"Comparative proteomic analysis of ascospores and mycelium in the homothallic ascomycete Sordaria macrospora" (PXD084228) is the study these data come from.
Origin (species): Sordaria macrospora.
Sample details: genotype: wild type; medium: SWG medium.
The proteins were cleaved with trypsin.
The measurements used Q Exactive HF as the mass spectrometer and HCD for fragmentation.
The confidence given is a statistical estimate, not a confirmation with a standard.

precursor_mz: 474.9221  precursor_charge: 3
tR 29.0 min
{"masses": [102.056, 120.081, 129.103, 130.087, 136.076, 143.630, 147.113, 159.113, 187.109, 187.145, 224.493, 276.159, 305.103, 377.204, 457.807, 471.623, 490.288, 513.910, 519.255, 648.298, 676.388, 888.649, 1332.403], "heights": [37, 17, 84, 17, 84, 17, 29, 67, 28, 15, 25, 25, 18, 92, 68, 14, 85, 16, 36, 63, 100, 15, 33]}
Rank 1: KFQDEVSVLTEK
Match probability: 99%
Close rivals: none in contention
PTMs: none | Theoretical neutral mass: 1421.7402 Da | Precursor error: +3.0 ppm | Bond coverage: 7 of 11 | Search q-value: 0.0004 | Source protein: Clp ATPase C-terminal domain-containing protein (SMACR_05731, A0A8S8ZH05) | Species: Sordaria macrospora
Matched peaks: 102.056 [Imm-E], 120.081 [Imm-F], 129.103 [y1-H2O], 130.087 [y1-NH3], 147.113 [y1], 159.113 [int. VS-CO], 187.109 [int. VS], 276.159 [y2], 377.204 [y3], 490.288 [y4], 519.255 [b4], 648.298 [b5], 676.388 [y6]